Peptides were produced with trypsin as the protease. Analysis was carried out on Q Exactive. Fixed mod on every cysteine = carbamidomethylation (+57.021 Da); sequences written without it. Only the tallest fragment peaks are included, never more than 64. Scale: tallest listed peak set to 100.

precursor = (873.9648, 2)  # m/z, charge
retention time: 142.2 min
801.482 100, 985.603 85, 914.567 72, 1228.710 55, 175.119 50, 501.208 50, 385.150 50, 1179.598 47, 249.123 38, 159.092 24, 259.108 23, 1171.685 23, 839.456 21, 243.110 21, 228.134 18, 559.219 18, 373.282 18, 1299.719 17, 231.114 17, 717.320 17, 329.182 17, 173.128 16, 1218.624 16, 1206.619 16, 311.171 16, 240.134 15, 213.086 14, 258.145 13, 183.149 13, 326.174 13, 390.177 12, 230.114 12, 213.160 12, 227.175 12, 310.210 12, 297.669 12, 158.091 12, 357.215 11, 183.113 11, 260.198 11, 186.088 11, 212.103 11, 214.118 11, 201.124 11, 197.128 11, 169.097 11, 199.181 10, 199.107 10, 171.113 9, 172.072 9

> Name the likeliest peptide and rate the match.
EFGNAGWALGSNGLLLK
Confidence: 0.99

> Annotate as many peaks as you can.
158.09 [int(NA-CO)]; 159.09 [W immonium]; 171.11 [int(LG)]; 172.07 [int(GN)]; 186.09 [int(NA)]; 199.18 [int(LL-CO)]; 227.18 [int(LL)]; 240.13 [int(LGS-H2O)]; 243.11 [int(GNA)]; 249.12 [a2]; 258.15 [int(LGS)]; 259.11 [b2-H2O]; 260.20 [y2]; 329.18 [int(ALGS)]; 373.28 [y3]; 390.18 [int(FGNA)]; 501.21 [b5-H2O]; 559.22 [b6-NH3]; 801.48 [y8]; 914.57 [y9]; 985.60 [y10]; 1171.69 [y11]; 1228.71 [y12]

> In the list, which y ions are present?
y2, y3, y8, y9, y10, y11 and y12.

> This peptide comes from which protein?
Photosynthesis system II assembly factor Ycf48/Hcf136-like domain-containing protein (THAPSDRAFT_11822, B8CFN3, Thalassiosira pseudonana), residues 384 to 400.